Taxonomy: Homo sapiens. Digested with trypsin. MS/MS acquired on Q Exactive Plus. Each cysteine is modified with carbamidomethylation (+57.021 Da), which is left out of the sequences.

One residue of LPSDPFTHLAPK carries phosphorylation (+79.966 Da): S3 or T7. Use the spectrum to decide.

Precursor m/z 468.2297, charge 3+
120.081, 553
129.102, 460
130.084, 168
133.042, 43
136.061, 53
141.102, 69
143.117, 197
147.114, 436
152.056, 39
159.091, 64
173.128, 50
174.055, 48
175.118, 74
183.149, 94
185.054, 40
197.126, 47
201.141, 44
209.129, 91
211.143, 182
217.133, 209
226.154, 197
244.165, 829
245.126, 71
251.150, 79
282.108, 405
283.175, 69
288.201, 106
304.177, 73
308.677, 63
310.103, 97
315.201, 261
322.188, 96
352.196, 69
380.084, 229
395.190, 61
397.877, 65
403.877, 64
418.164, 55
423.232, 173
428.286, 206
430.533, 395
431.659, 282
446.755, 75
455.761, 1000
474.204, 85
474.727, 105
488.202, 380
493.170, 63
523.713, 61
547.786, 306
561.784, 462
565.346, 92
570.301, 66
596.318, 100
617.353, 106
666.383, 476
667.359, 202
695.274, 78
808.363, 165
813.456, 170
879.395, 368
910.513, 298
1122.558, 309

The site of modification is S3; the peptide is LPS[Phospho]DPFTHLAPK. A fit to y(8)(2+) at 455.761, y(7) at 813.456 and y(8) at 910.513 is obtained with S3 and not with T7.

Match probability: 99%
Identified fragments: {"immonium F": 120.081, "y(1)-H2O": 129.102, "y(1)-NH3": 130.084, "y(1)": 147.114, "a(2)": 183.149, "b(2)": 211.143, "internal-PF-CO": 217.133, "y(2)-H2O": 226.154, "y(2)": 244.165, "internal-PF": 245.126, "internal-HL": 251.150, "y(5)(2+)": 283.175, "y(3)": 315.201, "internal-HLA": 322.188, "internal-THL": 352.196, "internal-PS[Phospho]D": 380.084, "b(4)-H3PO4": 395.190, "internal-THLA": 423.232, "y(4)": 428.286, "y(11)(3+)": 430.533, "y(8)-H2O(2+)": 446.755, "y(8)(2+)": 455.761, "b(8)(2+)": 488.202, "b(4)": 493.170, "y(10)-H3PO4(2+)": 547.786, "y(5)": 565.346, "y(11)-H3PO4(2+)": 596.318, "internal-PFTHLA": 667.359, "y(7)": 813.456, "y(8)": 910.513}